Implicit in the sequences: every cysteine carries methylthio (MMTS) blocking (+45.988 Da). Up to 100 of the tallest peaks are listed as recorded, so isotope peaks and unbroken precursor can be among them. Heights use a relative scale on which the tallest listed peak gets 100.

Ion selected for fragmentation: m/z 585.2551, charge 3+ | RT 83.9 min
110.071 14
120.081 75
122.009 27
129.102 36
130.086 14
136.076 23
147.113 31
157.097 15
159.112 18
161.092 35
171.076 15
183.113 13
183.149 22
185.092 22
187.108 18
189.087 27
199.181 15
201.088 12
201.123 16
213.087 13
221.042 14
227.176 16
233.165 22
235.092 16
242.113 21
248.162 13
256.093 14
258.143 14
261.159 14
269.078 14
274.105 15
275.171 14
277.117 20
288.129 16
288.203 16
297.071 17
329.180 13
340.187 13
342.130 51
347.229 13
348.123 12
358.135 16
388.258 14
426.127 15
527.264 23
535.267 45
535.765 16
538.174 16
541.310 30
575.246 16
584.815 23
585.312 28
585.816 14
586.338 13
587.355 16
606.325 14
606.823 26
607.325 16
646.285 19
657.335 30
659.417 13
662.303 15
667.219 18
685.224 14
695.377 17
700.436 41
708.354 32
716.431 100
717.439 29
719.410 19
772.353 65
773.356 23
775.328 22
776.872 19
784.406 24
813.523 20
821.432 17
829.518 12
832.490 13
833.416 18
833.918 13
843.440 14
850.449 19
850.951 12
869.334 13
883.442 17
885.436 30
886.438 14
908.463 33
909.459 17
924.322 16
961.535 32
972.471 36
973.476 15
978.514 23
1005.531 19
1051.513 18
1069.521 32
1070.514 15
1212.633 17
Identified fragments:
m/z 147.113: y1
m/z 248.162: y2
m/z 347.229: y3
m/z 657.335: y5
m/z 772.353: y6
m/z 885.436: y7
m/z 972.471: y8
m/z 1069.521: y9
m/z 535.267: y9^2
m/z 189.087: b2
m/z 685.224: b6
m/z 869.334: b8
m/z 129.102: y1-H2O
m/z 130.086: y1-NH3
m/z 708.354: y6-CH4SO
m/z 1005.531: y9-CH4SO
m/z 1051.513: y9-H2O
m/z 171.076: b2-H2O
m/z 242.113: b3-H2O
m/z 538.174: b5-H2O
m/z 667.219: b6-H2O
m/z 161.092: a2
m/z 120.081: immonium F
m/z 136.076: immonium Y
m/z 535.765: y9^2 M+1
m/z 773.356: y6 M+1
m/z 886.438: y7 M+1
m/z 973.476: y8 M+1
Best hit: TSACFEPSLDYM[Oxidation]VTK, probability 0.99
Modifications: oxidation on M12 | Formula: C75H116N16O26S3 | Theoretical neutral mass: 1752.7409 Da | Precursor error: +1.5 ppm | Share of listed intensity explained: 34% | Backbone bonds with an ion: 9 of 14 | Protein's organism: Rattus norvegicus | Neutral mass: 1752.743 Da | Order not shown by the fragments: T1-S2, A3-E6, Y11-M12
Probable second peptide in the scan: QVAEM[Oxidation]AECIGSALIQK, 3+, precursor 584.95. Ions: y2 275.171, y3 388.258, b6 646.285, y7 716.431, b7 775.328, y8 829.518, b8 924.322, y9 978.514

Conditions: Species: Rattus norvegicus. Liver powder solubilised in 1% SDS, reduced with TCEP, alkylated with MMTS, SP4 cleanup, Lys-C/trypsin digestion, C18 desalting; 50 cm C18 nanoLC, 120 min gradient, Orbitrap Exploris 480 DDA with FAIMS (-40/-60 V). The sample: strain: BXH6 recombinant inbred; material: liver; genotype: Tuft1 nonsense mutant. The protease here was trypsin. Fragmentation: HCD; instrument: Orbitrap Exploris 480.